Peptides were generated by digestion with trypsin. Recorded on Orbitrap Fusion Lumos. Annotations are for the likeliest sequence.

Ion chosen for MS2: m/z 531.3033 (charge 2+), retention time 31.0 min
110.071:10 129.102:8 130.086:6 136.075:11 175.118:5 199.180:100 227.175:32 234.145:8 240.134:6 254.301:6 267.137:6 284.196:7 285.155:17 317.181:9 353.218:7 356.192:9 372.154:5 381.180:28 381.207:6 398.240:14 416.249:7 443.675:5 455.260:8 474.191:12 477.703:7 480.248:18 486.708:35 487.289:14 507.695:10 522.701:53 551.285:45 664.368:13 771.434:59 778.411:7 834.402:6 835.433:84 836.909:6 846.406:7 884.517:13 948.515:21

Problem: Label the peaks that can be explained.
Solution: 234.145 y2 +SK | 381.180 y3 +M[Oxidation] | 480.248 y4 +V | 551.285 y5 +A | 664.368 y6 +I | 778.411 y7 +N | 835.433 y8 +G | 948.515 y9 +L | 227.175 b2 +IL | 284.196 b3 +G | 398.240 b4 +N | 129.102 y1-H2O | 130.086 y1-NH3 | 317.181 y3-CH4SO | 416.249 y4-CH4SO | 487.289 y5-CH4SO | 267.137 y5-H2O++ | 771.434 y8-CH4SO | 884.517 y9-CH4SO | 199.180 a2 | 285.155 internal LGN | 356.192 internal GNIA

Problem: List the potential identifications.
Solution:
  ILGNIAVM[Oxidation]SK (99%)

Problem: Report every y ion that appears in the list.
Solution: y2, y3, y4, y5, y6, y7, y8 and y9.

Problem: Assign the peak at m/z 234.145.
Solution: The m/z 234.145 peak is y2, meaning the last 2 residues (SK), charge 1+.